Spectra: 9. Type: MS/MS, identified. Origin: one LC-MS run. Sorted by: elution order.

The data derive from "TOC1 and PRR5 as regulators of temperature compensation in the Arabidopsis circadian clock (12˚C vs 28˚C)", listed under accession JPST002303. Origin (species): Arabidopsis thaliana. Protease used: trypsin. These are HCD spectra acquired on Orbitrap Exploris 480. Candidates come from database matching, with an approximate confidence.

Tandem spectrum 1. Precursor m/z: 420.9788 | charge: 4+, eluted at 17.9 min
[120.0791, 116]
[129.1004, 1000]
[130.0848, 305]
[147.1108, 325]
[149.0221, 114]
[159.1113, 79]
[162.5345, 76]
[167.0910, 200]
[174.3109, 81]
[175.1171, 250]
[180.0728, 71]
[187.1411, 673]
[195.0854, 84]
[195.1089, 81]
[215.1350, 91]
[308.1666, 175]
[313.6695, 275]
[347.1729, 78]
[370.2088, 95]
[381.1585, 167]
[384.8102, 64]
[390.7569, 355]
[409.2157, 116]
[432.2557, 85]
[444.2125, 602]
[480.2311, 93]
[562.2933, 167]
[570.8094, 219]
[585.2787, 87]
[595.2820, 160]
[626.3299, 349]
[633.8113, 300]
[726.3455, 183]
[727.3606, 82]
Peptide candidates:
1) KSAKPGGRPFGGPPGDR	fairly high
Modified residues: none
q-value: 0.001
Residues whose order the peaks leave open: K1-K4, G6-G12, P14-D16
Assigned peaks: {"imm(F)": 120.08, "y1": 175.12, "y4": 444.21, "b12-NH3^2+": 562.29, "b12^2+": 570.81, "y12^2+": 585.28, "y13^2+": 633.81}

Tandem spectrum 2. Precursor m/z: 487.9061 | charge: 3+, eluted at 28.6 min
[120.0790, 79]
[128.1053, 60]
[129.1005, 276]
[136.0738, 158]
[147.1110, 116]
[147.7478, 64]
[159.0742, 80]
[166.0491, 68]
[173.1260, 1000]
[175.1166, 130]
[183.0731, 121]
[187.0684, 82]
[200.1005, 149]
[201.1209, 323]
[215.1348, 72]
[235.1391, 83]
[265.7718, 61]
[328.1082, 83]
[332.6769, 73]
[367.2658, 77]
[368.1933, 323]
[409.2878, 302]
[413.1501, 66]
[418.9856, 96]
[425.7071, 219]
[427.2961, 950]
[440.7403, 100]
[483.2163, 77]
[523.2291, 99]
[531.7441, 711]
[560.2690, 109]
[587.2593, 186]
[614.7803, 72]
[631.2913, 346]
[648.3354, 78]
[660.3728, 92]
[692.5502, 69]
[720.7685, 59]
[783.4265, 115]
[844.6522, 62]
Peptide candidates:
1) SIAQPDDAGERFR	high
Modified residues: none
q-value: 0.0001
Residues whose order the peaks leave open: S1-I2, A3-Q4, G9-F12
Assigned peaks: {"imm(F)": 120.08, "internal-DA-CO": 159.07, "a2": 173.13, "y1": 175.12, "internal-DA": 187.07, "internal-AQ": 200.10, "b2": 201.12, "internal-PDD": 328.11, "y5^2+": 332.68, "y6^2+": 368.19, "y7^2+": 425.71, "y8^2+": 483.22, "y9-NH3^2+": 523.23, "y9^2+": 531.74, "y10-NH3^2+": 587.26, "y11^2+": 631.29}

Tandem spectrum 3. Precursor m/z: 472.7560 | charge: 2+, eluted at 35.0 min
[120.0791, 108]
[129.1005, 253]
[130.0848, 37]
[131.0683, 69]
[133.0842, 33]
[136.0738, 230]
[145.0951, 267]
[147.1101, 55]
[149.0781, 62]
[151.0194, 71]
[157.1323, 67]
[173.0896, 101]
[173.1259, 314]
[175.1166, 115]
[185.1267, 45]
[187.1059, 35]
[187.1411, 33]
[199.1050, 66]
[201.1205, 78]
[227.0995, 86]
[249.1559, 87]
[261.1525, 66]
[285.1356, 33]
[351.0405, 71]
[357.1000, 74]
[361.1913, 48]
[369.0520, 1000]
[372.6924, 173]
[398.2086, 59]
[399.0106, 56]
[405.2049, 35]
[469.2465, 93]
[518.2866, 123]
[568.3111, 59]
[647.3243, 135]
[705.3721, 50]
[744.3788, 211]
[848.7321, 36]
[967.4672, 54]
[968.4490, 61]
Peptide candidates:
1) SLPELTER	high
Modified residues: none
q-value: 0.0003
Residues whose order the peaks leave open: S1-L2, T6-E7
Assigned peaks: {"a2": 173.13, "y1": 175.12, "b2": 201.12, "y6^2+": 372.69, "y3": 405.20, "y4": 518.29, "y5": 647.32, "y6": 744.38}
Likely interfering peptide: TALYDFHVAHGGK, charge 3, m/z 472.57; its peaks: y1 147.11, b2 173.09, y3 261.15, y4 398.21, y5 469.25, y6 568.31, y7 705.37, y9 967.47

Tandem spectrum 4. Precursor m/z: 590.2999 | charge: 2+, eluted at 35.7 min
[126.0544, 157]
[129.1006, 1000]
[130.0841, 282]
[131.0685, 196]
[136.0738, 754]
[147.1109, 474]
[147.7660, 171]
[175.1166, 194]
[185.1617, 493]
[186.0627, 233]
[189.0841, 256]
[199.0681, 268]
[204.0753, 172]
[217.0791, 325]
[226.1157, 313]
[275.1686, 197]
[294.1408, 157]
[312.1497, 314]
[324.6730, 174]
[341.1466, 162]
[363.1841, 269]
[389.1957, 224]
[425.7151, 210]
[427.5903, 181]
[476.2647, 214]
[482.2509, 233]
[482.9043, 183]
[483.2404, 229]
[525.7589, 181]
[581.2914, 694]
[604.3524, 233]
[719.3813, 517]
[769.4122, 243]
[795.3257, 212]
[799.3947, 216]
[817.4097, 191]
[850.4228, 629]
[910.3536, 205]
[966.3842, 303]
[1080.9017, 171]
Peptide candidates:
1) ESLMDKISEK	high
Modified residues: none
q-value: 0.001
Residues whose order the peaks leave open: E1-S2, S8-E9
Assigned peaks: {"y1-H2O": 129.10, "y1-NH3": 130.08, "y1": 147.11, "a2": 189.08, "b2-H2O": 199.07, "b2": 217.08, "b3-H2O": 312.15, "y3": 363.18, "y7^2+": 425.72, "y4": 476.26, "precursor-H2O^2+": 581.29, "y5": 604.35, "y6": 719.38, "b7-H2O": 799.39, "b7": 817.41, "y7": 850.42}

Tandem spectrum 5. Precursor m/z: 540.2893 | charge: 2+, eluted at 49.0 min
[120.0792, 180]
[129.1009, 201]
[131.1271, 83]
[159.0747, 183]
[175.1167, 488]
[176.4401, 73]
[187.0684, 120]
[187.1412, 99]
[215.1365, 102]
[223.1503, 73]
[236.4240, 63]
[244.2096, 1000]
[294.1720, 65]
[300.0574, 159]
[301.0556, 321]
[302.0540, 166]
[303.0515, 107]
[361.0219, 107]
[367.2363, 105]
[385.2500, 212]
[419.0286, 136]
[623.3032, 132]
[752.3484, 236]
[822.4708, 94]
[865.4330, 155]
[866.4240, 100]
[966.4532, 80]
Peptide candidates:
1) LTIEEATFR	high
Modified residues: none
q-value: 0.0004
Residues whose order the peaks leave open: L1-T2, E5-F8
Assigned peaks: {"imm(F)": 120.08, "y1": 175.12, "a2": 187.14, "b2": 215.14, "y5": 623.30, "y6": 752.35, "y7": 865.43}

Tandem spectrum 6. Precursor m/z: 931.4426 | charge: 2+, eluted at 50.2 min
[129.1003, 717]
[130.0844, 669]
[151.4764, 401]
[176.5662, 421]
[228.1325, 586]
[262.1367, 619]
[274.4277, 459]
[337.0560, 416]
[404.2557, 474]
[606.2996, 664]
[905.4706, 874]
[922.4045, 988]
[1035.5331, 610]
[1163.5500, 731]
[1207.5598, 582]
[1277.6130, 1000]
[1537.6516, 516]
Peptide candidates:
1) LNEDINEEWISDKTR	fairly high
Modified residues: none
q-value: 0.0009
Residues whose order the peaks leave open: L1-N2, E3-N6, W9-D12, K13-R15
Assigned peaks: {"b2": 228.13, "y3": 404.26, "y7": 905.47, "y9": 1163.55}

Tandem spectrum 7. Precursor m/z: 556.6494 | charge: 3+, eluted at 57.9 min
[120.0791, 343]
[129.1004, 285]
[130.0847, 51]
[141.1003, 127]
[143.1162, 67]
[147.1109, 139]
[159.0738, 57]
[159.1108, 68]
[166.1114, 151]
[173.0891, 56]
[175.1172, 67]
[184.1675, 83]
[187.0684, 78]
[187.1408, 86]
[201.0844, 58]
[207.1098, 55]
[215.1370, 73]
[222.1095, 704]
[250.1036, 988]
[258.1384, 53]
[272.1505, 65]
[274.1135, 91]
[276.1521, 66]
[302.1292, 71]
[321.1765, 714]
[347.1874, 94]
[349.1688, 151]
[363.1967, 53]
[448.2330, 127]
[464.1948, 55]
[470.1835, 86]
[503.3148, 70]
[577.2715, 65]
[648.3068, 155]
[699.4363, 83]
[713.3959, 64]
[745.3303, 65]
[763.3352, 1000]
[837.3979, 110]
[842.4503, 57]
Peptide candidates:
1) RLPQAFEIGIPDRR	fairly high
Modified residues: none
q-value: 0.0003
Residues whose order the peaks leave open: R1-F6, I8-I10, P11-D12
Assigned peaks: {"imm(F)": 120.08, "y2^2+": 166.11, "y1": 175.12, "y4^2+": 272.15, "b6": 713.40, "b7": 842.45}

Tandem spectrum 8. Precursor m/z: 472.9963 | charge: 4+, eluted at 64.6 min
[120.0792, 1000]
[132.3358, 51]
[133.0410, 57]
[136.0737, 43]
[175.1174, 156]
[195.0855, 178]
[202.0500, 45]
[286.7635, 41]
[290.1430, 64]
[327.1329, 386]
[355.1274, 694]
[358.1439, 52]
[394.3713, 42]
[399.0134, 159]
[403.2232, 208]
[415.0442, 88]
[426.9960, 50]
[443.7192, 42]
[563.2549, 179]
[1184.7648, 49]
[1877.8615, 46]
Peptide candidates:
1) GHYTIGKEIVDLC[Carbamidomethyl]LDR	fairly high
Modified residues: carbamidomethylation on C13
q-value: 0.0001
Residues whose order the peaks leave open: G1-H2, T4-E8, I9-L12
Assigned peaks: {"imm(C(cam))": 133.04, "imm(Y)": 136.07, "y1": 175.12, "b2": 195.09, "y2": 290.14, "b3": 358.14, "y3": 403.22, "b8^2+": 443.72, "y4": 563.25}

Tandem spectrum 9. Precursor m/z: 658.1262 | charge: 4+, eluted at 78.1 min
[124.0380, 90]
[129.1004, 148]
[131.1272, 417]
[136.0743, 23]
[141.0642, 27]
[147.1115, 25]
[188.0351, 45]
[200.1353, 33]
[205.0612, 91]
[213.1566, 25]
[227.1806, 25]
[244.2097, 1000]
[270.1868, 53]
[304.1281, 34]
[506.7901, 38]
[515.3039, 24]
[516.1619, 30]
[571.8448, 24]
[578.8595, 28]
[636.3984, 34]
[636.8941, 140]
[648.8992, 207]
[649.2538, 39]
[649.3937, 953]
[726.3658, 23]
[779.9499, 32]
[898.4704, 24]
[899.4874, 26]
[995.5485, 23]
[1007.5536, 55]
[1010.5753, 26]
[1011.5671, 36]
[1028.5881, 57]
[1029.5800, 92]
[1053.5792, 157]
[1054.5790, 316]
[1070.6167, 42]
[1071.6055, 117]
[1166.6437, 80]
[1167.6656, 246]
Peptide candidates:
1) GM[Oxidation]VLAKPGSITPHTKFEAIIYVLK	fairly high
Modified residues: oxidation on M2
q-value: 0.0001
Residues whose order the peaks leave open: G1-M2, L4-K6, P7-T11, P12-I20, Y21-L23
Assigned peaks: {"y1-H2O": 129.10, "imm(Y)": 136.07, "b2-CH4SO": 141.06, "y1": 147.11, "b2": 205.06, "b3": 304.13, "b7-CH4SO": 649.39, "y13^2+": 779.95, "y18^2+": 1007.55, "b11-H2O": 1053.58, "b20^2+": 1054.58, "b11": 1071.61}